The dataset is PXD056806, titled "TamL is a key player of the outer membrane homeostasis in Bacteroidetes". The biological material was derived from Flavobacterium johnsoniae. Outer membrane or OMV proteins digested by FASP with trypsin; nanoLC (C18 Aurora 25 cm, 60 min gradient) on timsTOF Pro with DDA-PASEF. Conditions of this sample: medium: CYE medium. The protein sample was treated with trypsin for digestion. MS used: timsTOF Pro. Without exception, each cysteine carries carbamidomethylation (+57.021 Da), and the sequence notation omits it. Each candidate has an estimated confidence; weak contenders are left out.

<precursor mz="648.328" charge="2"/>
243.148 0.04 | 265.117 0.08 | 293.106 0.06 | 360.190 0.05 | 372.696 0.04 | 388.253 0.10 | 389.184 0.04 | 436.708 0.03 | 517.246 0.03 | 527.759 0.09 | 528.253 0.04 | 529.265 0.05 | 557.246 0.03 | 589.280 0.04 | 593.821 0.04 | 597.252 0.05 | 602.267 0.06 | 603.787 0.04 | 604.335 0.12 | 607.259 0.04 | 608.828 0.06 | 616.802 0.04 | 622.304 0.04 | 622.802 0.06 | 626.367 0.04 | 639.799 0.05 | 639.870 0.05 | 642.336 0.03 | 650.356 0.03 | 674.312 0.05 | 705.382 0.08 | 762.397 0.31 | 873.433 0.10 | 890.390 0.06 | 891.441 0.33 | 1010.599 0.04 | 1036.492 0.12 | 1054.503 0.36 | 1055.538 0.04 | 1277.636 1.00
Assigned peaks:
372.696	y7-H2O 2+
388.253	y3
527.759	y9 2+
604.335	y5
674.312	b6-H2O
705.382	y6
762.397	y7
873.433	y8-H2O
890.390	b8-H2O
891.441	y8
1036.492	y9-H2O
1054.503	y9
Sequence: QIYEGTSEIQK - 99%
Modified residues: none; Chemical formula: C56H90N14O21; Share of listed intensity explained: 44%; Bond coverage: 6 of 10; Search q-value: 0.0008; Precursor neutral mass: 1294.641 Da